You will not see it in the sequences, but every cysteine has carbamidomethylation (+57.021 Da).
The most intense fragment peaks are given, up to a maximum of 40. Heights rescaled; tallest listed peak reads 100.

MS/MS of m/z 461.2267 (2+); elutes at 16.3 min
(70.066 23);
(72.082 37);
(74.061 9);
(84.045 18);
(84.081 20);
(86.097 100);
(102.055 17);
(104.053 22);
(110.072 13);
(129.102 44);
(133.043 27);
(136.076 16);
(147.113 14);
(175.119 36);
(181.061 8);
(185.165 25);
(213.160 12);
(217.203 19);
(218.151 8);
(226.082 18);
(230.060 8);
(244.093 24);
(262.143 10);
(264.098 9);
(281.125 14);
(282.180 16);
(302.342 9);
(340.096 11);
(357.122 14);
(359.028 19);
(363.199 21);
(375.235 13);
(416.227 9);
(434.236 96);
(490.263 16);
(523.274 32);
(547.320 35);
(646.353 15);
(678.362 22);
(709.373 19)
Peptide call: ENMIATSR
Match probability: 0.99
Formula: C36H64N12O14S
Explained intensity: 49%
Neutral mass: 920.439 Da
Stretches of unproven order: E1-N2, T6-S7
Assigned peaks:
imm(T)	74.061
imm(E-H2O)	84.045
imm(L/I)	86.097
a1	102.055
imm(M)	104.053
y1	175.119
b2-H2O	226.082
b2	244.093
b3-H2O	357.122
y3	363.199
y4-H2O	416.227
y4	434.236
y5	547.320
y6	678.362

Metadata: Species of origin: Giardia duodenalis assemblage B. Sample conditions: strain: WBC6; material: trophozoites; genotype: wild type (untransfected); medium: modified TYI-S-33. The protein sample was treated with trypsin for digestion. The instrument in this experiment was Q Exactive HF; ions were fragmented by HCD.